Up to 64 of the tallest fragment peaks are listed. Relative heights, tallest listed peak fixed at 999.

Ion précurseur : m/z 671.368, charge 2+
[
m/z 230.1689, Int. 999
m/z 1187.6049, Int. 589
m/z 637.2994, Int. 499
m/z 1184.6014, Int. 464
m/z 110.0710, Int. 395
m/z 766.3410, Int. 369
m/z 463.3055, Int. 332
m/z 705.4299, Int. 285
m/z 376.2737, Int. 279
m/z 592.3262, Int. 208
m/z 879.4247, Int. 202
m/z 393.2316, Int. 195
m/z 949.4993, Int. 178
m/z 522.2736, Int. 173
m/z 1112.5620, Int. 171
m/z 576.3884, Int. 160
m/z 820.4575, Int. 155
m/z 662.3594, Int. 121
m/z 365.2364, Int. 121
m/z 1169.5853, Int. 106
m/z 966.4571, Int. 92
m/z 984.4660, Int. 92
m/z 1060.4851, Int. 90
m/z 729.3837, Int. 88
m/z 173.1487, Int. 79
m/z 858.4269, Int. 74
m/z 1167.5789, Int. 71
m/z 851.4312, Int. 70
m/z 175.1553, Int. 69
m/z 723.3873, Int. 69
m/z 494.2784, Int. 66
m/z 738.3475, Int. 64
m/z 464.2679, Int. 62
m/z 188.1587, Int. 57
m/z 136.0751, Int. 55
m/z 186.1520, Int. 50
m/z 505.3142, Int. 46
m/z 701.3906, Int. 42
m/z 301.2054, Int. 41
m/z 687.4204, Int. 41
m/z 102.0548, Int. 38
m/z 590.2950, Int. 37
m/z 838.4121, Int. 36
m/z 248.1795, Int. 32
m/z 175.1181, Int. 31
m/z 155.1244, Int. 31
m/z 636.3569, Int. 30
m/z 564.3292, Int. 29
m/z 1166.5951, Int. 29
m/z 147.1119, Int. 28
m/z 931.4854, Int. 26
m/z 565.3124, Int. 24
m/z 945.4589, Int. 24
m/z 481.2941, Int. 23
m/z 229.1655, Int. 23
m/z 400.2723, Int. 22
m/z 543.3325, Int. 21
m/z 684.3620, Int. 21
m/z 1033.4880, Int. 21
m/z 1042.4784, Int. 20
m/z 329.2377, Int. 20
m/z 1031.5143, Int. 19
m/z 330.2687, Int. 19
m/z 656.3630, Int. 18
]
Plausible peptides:
* [TMT6plex]-YEDEISK[TMT6plex] | very high, 99%
Modified residues: a TMT 6/10/11-plex tag on the N-terminus and a TMT 6/10/11-plex tag on K7 | Chemical formula: C54[13C]8H98N10[15N]2O20 | Calculated monoisotopic mass: 1340.7229 Da | Share of listed intensity explained: 57% | Bond coverage: 6 of 6 | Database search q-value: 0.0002 | Residues whose order the peaks leave open: none
Annotated peaks:
- immonium E, 102.05
- immonium Y, 136.08
- intact tag, 230.17
- a1, 365.24
- y1, 376.27
- b1, 393.23
- y2, 463.31
- a2, 494.28
- b2, 522.27
- y3, 576.39
- b3, 637.30
- precursor-H2O²⁺, 662.36
- y4-H2O, 687.42
- y4, 705.43
- a4, 738.35
- b4, 766.34
- y5, 820.46
- a5, 851.43
- b5, 879.42
- y6-H2O, 931.49
- y6, 949.50
- b6, 966.46

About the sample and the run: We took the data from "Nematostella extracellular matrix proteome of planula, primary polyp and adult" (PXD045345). In terms of species, the sample is from Nematostella vectensis. Recorded for this sample: material: decellularized mesoglea (extracellular matrix). Digestion protease: trypsin. Instrument of acquisition: Q Exactive.